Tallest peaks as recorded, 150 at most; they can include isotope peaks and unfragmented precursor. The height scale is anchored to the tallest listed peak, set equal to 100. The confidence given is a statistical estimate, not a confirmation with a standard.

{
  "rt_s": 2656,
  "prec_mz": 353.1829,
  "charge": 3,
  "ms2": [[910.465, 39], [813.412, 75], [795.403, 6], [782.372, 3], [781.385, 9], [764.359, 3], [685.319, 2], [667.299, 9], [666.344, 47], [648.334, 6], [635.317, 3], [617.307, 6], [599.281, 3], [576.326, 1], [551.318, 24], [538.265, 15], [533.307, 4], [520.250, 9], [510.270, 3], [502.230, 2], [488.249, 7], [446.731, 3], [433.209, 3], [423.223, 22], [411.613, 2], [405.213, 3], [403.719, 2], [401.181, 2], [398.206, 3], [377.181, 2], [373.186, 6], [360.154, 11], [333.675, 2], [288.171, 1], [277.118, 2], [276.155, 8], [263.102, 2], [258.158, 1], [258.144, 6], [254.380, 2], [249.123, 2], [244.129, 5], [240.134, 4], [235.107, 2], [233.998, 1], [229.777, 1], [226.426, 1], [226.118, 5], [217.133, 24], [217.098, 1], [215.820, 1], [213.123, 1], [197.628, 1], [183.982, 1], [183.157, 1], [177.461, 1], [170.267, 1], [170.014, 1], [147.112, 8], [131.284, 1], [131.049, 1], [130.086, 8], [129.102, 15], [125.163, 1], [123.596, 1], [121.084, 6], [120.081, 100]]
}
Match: FPFDKFEK 0.99
Modifications: none
Chemical formula: C53H72N10O13
Calculated mass: 1056.5280 Da
Error: -1.1 ppm
Backbone bonds with an ion: 7 of 7
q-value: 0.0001
Protein match: Carbamoyl phosphate synthase large chain (carB, P63739)
Neutral mass: 1056.527 Da
Order not fixed by the main ion series: none
Ion assignments: {"147.11": "y1", "276.16": "y2", "423.22": "y3", "551.32": "y4", "666.34": "y5", "333.68": "y5^2", "813.41": "y6", "910.47": "y7", "635.32": "b5", "129.10": "y1-18", "130.09": "y1-17", "258.14": "y2-18", "405.21": "y3-18", "533.31": "y4-18", "648.33": "y5-18", "795.40": "y6-18", "398.21": "y6-18^2", "446.73": "y7-18^2", "617.31": "b5-18", "217.13": "a2", "235.11": "internal-FD-28", "244.13": "internal-DK", "249.12": "internal-FE-28", "263.10": "internal-FD", "277.12": "internal-FE", "360.15": "internal-PFD", "488.25": "internal-PFDK", "538.27": "internal-FDKF", "764.36": "internal-PFDKFE", "120.08": "Imm-F", "121.08": "Imm-F M+1"}

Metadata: The sample comes from Staphylococcus aureus. Sample conditions: extract: insoluble protein fraction, trypsin digest. The digest was prepared with trypsin. MS used: Q Exactive.